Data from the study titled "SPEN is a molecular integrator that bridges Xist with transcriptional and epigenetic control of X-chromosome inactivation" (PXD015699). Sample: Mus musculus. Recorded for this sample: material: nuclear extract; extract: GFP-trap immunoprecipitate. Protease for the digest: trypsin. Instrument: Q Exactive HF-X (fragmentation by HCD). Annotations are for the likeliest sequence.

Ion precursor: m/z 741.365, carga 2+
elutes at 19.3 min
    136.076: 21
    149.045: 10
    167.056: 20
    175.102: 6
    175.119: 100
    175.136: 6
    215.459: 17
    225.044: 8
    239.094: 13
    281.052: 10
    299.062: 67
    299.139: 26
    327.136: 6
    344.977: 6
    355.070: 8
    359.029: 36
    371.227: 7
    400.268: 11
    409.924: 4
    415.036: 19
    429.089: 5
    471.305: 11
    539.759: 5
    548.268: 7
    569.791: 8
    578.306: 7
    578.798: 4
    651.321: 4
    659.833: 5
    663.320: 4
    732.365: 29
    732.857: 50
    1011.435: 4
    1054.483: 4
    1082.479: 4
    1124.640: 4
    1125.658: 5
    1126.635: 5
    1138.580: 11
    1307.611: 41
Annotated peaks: 136.076 -> imm(Y), 175.119 -> y1, 299.139 -> a2, 327.136 -> b2, 371.227 -> y7^2, 400.268 -> y3, 471.305 -> y4, 569.791 -> y12-NH3^2, 578.306 -> y12^2, 651.321 -> y13-NH3^2, 659.833 -> y13^2, 732.365 -> p-H2O^2, 732.857 -> p-NH3^2, 1011.435 -> b10, 1082.479 -> b11, 1138.580 -> y12-NH3, 1307.611 -> b13
Suggested sequence: YYGGGNEGGRAPKR - 0.90
PTMs: none | Explained intensity: 56% | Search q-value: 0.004 | From protein: Heterogeneous nuclear ribonucleoprotein L (Hnrnpl, Q8R081) | Neutral mass: 1480.715 Da